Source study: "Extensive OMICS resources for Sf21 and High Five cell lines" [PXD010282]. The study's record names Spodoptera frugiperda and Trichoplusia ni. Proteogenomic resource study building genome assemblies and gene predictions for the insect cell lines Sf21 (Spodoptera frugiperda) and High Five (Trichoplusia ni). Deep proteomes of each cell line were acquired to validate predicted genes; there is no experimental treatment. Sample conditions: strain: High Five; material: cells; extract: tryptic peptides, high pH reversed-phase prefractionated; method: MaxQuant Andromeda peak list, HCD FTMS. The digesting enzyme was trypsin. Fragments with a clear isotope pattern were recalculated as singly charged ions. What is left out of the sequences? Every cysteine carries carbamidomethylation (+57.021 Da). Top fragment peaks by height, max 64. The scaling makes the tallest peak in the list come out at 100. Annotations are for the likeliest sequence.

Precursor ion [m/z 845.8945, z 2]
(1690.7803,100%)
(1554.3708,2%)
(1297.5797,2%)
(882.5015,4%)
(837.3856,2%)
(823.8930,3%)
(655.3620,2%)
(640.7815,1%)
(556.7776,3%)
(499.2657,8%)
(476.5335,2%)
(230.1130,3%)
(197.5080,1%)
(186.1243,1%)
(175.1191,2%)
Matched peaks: [(175.1191, "y1 +R"), (655.3620, "y5"), (882.5015, "y7 +RA"), (499.2657, "y8++ +D"), (556.7776, "y9++ +D"), (230.1130, "b2 +TQ"), (1297.5797, "y11-NH3"), (837.3856, "precursor-NH3++"), (1690.7803, "precursor")]
Shortlist:
#1 TQFSDDDRAFGYLR | probable
Monoisotopic mass: 1689.7747 Da
Matched intensity: 93%
Backbone bonds with an ion: 6 of 13
Neutral mass: 1689.774 Da
Residues whose order the peaks leave open: T1-Q2, F3-D5, R8-A9, F10-L13